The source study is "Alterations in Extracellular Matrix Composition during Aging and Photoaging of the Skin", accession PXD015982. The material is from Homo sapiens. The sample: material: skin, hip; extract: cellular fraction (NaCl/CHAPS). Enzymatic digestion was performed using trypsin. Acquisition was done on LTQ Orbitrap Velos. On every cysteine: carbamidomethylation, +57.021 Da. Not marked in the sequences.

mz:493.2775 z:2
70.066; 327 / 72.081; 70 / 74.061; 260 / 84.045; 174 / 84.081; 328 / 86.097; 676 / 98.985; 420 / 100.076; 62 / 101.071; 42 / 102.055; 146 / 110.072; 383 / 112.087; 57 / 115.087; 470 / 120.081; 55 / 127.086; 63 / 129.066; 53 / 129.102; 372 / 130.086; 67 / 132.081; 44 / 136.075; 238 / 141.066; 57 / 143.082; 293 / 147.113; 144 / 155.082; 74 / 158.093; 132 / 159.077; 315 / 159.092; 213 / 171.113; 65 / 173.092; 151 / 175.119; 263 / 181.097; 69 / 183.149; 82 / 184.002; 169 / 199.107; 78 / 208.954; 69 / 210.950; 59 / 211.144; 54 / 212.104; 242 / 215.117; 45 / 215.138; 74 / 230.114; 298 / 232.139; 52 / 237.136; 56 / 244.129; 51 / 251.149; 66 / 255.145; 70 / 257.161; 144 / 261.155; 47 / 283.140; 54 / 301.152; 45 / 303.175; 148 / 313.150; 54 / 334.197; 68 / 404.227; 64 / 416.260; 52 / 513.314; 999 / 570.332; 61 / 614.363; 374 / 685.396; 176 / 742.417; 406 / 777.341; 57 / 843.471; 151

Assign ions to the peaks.
513.314: y5
86.097: immonium L/I
115.087: a2
742.417: y8
614.363: y6
70.066: immonium P
159.077: TG internal
230.114: ATG internal
143.082: b2
175.119: y1
74.061: immonium T
212.104: ATG-H2O internal
685.396: y7
843.471: y9
173.092: AT internal
303.175: y3
257.161: y5^2+
158.093: y1-NH3
183.149: PI-CO internal
199.107: TP internal
155.082: AT-H2O internal
181.097: TP-H2O internal
334.197: y7-H2O^2+
171.113: TP-CO internal
112.087: immonium R-NH3
141.066: TG-H2O internal
283.140: b4-H2O
211.144: PI internal
129.066: GA internal
232.139: y2
416.260: y4
244.129: b3
301.152: b4
215.117: y2-NH3
101.071: GA-CO internal

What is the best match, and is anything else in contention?
AATGATPIAGR, probability 99%

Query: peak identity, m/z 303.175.
The peak at m/z 303.175 comes from y3, that is, the last 3 residues (AGR), charge 1+.

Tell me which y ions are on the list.
y1, y2, y3, y4, y5, y6, y7, y8 and y9.

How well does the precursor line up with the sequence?
Referenced to the computed m/z of 493.2749, the error is +5.3 ppm.

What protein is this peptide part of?
Small ribosomal subunit protein uS2B (RPSA2, A0A8I5KQE6), residues 92 to 102; the same sequence is also encoded elsewhere (other genes: 1).